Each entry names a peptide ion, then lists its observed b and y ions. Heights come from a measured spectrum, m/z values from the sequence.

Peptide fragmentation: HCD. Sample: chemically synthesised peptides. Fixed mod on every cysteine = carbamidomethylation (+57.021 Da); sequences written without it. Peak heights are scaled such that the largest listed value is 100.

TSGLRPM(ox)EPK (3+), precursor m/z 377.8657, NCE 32
147.113 34 y1
189.087 23 b2
244.166 100 y2
309.152 1 y5++
380.195 3 b7++
387.202 4 y6++
443.744 8 y7++
472.255 79 y8++
493.242 2 b9++
515.294 1 b5
515.771 81 y9++
612.346 1 b6
617.296 7 y5
759.382 6 b7
773.397 1 y6
888.424 1 b8

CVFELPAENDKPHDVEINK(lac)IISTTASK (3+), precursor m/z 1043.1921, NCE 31
147.113 51 y1
234.145 3 y2
305.182 15 y3
507.277 11 y5
536.217 17 b4
594.309 36 y6
820.477 16 y8
864.462 16 y15++
940.928 3 b16++
946.434 8 b8
1020.594 14 y9
1054.491 7 b18++
1060.477 25 b9
1191.611 13 y21++
1240.137 100 y22++
1247.721 8 y11
1267.633 9 b21++
1296.679 30 y23++
1303.599 11 b11
1311.149 12 b22++
1361.201 9 y24++
1376.763 2 y12
1412.197 1 b24++
1434.735 27 y25++
1475.832 3 y13
1824.970 12 y16

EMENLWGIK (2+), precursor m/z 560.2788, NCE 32
147.113 100 y1
252.152 1 y4++
260.197 17 y2
261.090 21 b2
317.218 94 y3
365.716 1 y6++
390.133 1 b3
430.237 1 y7++
495.758 1 y8++
503.298 81 y4
504.176 1 b4
616.382 38 y5
617.260 1 b5
730.425 54 y6
859.467 75 y7
860.361 2 b7
990.508 13 y8

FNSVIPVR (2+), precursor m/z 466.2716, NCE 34
175.119 100 y1
262.119 14 b2
274.187 17 y2
371.240 22 y3
484.324 25 y4
583.393 15 y5
670.425 38 y6
784.468 13 y7

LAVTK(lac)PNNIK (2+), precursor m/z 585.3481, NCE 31
147.113 6 y1
185.128 21 b2
260.197 1 y2
284.197 4 b3
293.184 1 b5++
374.240 3 y3
385.245 2 b4
443.753 2 y7++
488.283 1 y4
493.287 2 y8++
528.806 1 y9++
585.336 100 y5
785.452 7 y6
796.456 1 b7
886.499 15 y7
985.568 9 y8
1056.605 2 y9

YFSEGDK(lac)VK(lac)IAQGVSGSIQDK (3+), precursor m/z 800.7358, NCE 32
147.113 88 y1
262.140 58 y2
311.139 38 b2
367.688 4 y7++
390.198 20 y3
503.282 18 y4
509.762 1 y10++
527.214 19 b4
545.280 15 y11++
584.235 12 b5
590.314 26 y5
599.785 9 b9++
647.336 34 y6
656.327 28 b10++
699.262 5 b6
701.880 8 y13++
734.368 83 y7
751.415 1 y14++
784.386 44 b13++
833.436 17 y8
890.458 100 y9
949.463 14 b17++
998.447 45 b8
1002.018 3 y18++
1018.516 14 y10
1089.553 45 y11
1198.563 29 b9
1202.638 3 y12
1311.647 22 b10
1382.684 4 b11
1501.822 5 y14

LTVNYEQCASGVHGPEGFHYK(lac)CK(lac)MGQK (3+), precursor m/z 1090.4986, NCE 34
147.113 65 y1
215.139 100 b2
332.193 71 y3
463.233 64 y4

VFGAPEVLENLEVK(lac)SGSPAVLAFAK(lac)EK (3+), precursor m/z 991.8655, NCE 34
147.113 8 y1
247.144 23 b2
276.155 10 y2
304.166 61 b3
375.203 15 b4
472.255 2 b5
476.271 29 y3
547.309 35 y4
573.332 8 y10++
601.298 14 b6
694.377 47 y5
700.366 14 b7
765.414 61 y6
799.427 2 b14++
813.451 10 b8
878.498 55 y7
942.493 8 b9
977.567 27 y8
1048.604 11 y9
1056.536 16 b10
1145.656 100 y10
1169.620 12 b11
1232.688 18 y11
1289.710 35 y12
1298.663 15 b12
1376.742 52 y13
1397.731 11 b13
1576.858 17 y14
1675.927 4 y15

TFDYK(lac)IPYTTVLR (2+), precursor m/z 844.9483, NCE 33
175.119 6 y1
249.123 7 b2
288.203 2 y2
364.150 20 b3
387.271 1 y3
425.245 1 y7++
488.319 2 y4
527.214 3 b4
589.367 2 y5
727.330 5 b5
752.430 2 y6
840.414 1 b6
849.483 100 y7
962.567 30 y8
1162.683 15 y9
1325.746 6 y10
1440.773 8 y11